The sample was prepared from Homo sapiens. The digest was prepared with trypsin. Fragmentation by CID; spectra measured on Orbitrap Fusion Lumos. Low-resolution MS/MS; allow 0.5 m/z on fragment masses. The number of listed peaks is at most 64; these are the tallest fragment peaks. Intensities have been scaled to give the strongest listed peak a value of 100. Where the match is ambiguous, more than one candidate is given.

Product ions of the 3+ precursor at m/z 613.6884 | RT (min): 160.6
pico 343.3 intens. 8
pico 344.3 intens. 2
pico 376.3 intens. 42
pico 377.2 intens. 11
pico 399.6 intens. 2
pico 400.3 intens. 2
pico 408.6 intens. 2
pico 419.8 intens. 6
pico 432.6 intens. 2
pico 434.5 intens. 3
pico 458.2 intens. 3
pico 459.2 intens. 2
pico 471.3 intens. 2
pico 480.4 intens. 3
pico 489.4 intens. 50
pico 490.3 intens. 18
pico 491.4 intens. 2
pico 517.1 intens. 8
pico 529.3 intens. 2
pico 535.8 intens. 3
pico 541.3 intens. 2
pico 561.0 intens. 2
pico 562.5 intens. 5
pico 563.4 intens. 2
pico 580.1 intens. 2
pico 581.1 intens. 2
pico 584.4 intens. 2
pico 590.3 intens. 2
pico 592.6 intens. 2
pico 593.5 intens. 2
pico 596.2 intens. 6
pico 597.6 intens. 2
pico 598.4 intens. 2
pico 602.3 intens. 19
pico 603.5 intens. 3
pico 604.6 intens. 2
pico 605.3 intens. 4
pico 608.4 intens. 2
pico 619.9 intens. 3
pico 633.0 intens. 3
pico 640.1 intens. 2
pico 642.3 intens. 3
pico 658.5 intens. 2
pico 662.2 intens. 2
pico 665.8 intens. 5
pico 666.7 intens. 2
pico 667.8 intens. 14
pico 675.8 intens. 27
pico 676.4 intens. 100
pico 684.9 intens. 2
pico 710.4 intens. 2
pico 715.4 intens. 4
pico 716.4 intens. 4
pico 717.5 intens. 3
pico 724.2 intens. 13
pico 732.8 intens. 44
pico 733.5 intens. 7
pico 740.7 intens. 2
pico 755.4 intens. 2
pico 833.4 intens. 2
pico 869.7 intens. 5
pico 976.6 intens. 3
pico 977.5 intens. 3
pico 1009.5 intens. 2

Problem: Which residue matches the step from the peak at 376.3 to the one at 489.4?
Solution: Observed 113.1, residue mass 113.1, matched to leucine or isoleucine (L/I).

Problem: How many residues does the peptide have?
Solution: The peptide has 12 residues.

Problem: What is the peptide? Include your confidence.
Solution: (tmt)-LPTSSTC(cam)FNLLK(tmt)
Conf.: 99%

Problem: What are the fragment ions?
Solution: 376.3 y(1), 489.4 y(2), 602.3 y(3), 716.4 y(4), 343.3 b(1), 541.3 b(3), 715.4 b(5), 976.6 b(7), 675.8 b(10)++, 732.8 b(11)++, 377.2 y(1) isotope, 490.3 y(2) isotope, 603.5 y(3) isotope, 977.5 b(7) isotope

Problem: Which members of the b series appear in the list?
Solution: b1, b3, b5, b7, b10 and b11.

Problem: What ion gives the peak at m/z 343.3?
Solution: m/z 343.3 corresponds to b(1), i.e. the first residue (L), charge 1+.

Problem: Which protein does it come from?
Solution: Ubiquitin-protein ligase E3B (UBE3B, Q7Z3V4), residues 1030 to 1041.